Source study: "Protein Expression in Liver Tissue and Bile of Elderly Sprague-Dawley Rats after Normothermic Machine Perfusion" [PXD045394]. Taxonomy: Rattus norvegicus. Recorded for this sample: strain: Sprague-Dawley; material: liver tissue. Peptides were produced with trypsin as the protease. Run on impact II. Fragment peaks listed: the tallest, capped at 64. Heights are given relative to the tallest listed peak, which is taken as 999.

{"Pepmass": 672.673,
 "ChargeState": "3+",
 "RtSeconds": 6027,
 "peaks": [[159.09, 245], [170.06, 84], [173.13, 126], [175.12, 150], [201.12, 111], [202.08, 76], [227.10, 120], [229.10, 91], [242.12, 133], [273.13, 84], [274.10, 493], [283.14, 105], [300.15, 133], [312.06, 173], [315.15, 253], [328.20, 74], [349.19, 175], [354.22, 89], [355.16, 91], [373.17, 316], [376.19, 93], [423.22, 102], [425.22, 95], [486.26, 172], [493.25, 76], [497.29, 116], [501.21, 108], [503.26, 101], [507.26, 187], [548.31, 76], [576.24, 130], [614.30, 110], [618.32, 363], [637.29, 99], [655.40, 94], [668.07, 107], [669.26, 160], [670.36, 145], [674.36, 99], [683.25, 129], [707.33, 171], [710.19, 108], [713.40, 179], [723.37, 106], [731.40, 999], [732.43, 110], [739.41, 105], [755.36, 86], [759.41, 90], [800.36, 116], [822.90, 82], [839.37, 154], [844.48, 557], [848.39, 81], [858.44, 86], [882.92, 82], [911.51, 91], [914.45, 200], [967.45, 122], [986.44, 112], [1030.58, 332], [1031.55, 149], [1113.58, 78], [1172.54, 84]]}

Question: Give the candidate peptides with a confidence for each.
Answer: GDTVIEGWQWLINDTLR
Chance of being right: 99%
Other contenders: nothing close

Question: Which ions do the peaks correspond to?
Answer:
  159.09 Imm-W
  175.12 y1
  274.10 b3
  300.15 int(IEG)
  355.16 b4-H2O
  373.17 b4
  486.26 b5
  618.32 y5
  713.40 y6-H2O
  731.40 y6
  844.48 y7
  1030.58 y8
  1172.54 b10

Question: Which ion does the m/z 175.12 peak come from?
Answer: The peak at m/z 175.12 is assigned to y1, which represents the last residue (R), charge 1+.

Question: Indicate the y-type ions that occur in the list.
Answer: y1, y5, y6, y7 and y8.

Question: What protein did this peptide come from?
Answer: Tubulin-specific chaperone D (Tbcd, A0A8I5ZJB6), residues 703 to 719; it is shared, with other genes numbering 1.